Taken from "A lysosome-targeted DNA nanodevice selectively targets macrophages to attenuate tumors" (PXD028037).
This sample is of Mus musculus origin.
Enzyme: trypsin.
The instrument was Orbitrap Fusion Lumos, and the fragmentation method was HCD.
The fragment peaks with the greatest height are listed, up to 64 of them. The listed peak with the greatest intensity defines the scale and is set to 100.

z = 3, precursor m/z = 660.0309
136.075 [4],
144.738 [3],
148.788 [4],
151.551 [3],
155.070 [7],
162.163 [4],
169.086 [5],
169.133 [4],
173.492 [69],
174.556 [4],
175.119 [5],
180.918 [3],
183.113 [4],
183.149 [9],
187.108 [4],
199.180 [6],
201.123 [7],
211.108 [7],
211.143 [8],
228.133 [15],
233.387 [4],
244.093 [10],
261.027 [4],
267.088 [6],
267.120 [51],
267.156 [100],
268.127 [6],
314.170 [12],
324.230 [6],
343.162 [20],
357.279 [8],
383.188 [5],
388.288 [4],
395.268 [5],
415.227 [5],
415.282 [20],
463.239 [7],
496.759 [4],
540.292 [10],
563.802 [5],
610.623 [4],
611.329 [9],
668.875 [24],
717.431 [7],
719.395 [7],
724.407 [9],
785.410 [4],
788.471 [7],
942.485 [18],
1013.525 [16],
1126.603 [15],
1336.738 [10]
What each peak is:
175.119	y1
211.108	b2-NH3
228.133	b2
314.170	internal DVV
324.230	internal PIL
343.162	b3
395.268	internal PILA
463.239	y8-NH3^2+
540.292	y4
563.802	y10^2+
611.329	y5
668.875	y12^2+
719.395	y13^2+
724.407	y6
942.485	y8
1013.525	y9
1126.603	y10
1336.738	y12
Match: VQDVVTPILASMIAHIDR
Conf.: 0.99
Mods: none
Molecular formula: C87H148N24O26S
Precursor mass error: -0.4 ppm
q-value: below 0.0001
Protein match: E3 ubiquitin-protein ligase RNF213 (Rnf213, E9Q555)
Taxon: Mus musculus
Observed mass: 1977.071 Da
Residues whose order the peaks leave open: V1-Q2, P7-I8, S11-M12, H15-D17